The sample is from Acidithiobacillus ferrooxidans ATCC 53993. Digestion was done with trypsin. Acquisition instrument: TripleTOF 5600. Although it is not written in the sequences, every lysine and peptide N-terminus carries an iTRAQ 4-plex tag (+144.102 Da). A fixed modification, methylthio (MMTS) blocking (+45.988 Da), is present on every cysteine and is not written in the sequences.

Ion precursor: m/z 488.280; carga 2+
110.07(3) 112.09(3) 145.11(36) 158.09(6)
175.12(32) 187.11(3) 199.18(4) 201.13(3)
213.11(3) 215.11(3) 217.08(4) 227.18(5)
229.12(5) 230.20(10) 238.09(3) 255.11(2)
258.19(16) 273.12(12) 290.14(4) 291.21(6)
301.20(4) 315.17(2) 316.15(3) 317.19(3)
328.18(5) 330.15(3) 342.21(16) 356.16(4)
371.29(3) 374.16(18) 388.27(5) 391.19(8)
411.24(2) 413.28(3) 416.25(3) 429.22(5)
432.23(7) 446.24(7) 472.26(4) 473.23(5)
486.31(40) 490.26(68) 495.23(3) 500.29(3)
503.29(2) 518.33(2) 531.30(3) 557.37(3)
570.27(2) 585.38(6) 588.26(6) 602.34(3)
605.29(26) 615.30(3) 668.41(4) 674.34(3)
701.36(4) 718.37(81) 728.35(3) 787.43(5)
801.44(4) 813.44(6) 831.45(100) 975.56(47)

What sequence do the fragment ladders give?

For the precursor at m/z 488.280 in charge state 2+, the neutral mass is 974.545 Da.

y series, read from the C-terminus, beginning at water plus a proton (19.018):
y1 175.12: +156.10 = R
y2 290.14: +115.02 = D
y3 391.19: +101.05 = T
y4 490.26: +99.07 = V
y5 605.29: +115.03 = D
y6 718.37: +113.08 = L/I
How far from the last y ion to MH+? 257.18 = L/I with the terminal +144.10

b series | from N-terminus | start H+ (1.007):
b1 258.19: +257.18 = L/I with the terminal +144.10
b3 486.31: +228.12 = a gap, perhaps D + L/I, or E + V
b4 585.38: +99.07 = V
b6 801.44: +216.06 = a gap, perhaps D + T, or E + S
Last b ion to MH+ minus water: 156.10 = R

The peptide matched here is IIDVTDR; its mass is calculated as 974.552 Da. The mass differences alone cannot distinguish L from I.

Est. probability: 0.99
Peak assignments:
718.37	y6
490.26	y4
975.56	p
486.31	b3
145.11	whole tag
175.12	y1
605.29	y5
374.16	y3-NH3
258.19	b1
273.12	y2-NH3
230.20	a1
391.19	y3
158.09	y1-NH3
585.38	b4
588.26	y5-NH3
328.18	int. IDV
473.23	y4-NH3
229.12	int. ID
801.44	b6
701.36	y6-NH3
472.26	y4-H2O
217.08	int. TD
290.14	y2
668.41	b5-H2O
112.09	Imm-R-NH3
201.13	int. VT
557.37	a4